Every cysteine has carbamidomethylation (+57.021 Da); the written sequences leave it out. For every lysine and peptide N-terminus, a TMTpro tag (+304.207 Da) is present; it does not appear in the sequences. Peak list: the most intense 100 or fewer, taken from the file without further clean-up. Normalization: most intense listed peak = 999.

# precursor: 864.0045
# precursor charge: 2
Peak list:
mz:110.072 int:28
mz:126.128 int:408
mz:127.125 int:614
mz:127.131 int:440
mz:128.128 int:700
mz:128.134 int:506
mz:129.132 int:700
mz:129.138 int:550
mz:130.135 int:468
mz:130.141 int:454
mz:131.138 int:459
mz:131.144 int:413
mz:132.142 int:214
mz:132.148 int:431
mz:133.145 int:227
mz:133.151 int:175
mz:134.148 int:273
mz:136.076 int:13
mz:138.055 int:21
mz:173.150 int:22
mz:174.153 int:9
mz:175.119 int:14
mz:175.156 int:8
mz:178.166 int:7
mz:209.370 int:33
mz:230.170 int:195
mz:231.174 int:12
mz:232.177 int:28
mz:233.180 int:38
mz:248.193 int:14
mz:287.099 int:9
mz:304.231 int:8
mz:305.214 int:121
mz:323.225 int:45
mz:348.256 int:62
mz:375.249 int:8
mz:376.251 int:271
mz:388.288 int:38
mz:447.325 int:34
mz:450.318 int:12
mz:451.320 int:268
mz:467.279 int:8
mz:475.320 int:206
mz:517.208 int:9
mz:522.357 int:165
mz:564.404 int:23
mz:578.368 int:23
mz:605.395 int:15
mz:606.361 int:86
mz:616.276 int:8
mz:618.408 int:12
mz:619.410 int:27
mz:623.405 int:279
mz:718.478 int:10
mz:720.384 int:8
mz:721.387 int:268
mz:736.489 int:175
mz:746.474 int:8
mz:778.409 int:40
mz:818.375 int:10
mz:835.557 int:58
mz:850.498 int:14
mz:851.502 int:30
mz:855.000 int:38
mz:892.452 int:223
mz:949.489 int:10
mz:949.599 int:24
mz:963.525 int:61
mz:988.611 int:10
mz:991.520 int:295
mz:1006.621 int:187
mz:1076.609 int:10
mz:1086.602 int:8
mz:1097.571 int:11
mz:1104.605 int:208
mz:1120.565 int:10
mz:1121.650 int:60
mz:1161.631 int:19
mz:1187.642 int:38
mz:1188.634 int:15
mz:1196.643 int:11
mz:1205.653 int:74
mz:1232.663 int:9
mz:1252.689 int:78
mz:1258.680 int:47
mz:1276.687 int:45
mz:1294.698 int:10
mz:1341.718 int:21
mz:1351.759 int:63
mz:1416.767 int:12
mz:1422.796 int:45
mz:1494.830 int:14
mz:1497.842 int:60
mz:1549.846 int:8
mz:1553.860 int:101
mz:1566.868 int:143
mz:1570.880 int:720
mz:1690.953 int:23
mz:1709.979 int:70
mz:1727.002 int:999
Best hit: AVMDGNVITAK
Conf.: confident
Competing matches: none close
Mods: only the fixed ones
Theoretical neutral mass: 1725.9944 Da
Precursor error: +0.0 ppm
Share of listed intensity explained: 85%
Backbone bonds with an ion: 10 of 10
Taxon: Python bivittatus
Precursor neutral mass: 1725.994 Da
Peak assignments:
y1 451.32
y2 522.36
y3 623.41
y4 736.49
y5 835.56
y6 949.60
y7 1006.62
y8 1121.65
y9 1252.69
y10 1351.76
b1 376.25
b2 475.32
b3 606.36
b4 721.39
b5 778.41
b6 892.45
b7 991.52
b8 1104.61
b9 1205.65
b10 1276.69
y3-H2O 605.40
y4-H2O 718.48
y7-H2O 988.61
b8-H2O 1086.60
b9-H2O 1187.64
b10-H2O 1258.68
a1 348.26
a2 447.33
a3 578.37
a7 963.53
a8 1076.61
precursor-H2O^2 855.00
precursor 1727.00
int(DGN) 287.10
tag ion 305.21
reporter 126.13
reporter 127.13
reporter 127.13
reporter 128.13
reporter 128.13
reporter 129.13
reporter 129.14
reporter 130.14
reporter 130.14
reporter 131.14
reporter 131.14
reporter 132.14
reporter 132.15
reporter 133.15
reporter 133.15
reporter 134.15

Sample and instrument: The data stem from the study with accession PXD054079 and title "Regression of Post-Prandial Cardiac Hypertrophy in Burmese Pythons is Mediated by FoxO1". The sample was taken from Python bivittatus. Recorded for this sample: material: heart ventricle tissue; mixed: pooled feeding timepoints (TMT multiplex). Peptides were produced with trypsin as the protease. Analysis was carried out on Q Exactive HF-X. Charge deconvolution was applied to those fragments whose charge was readable.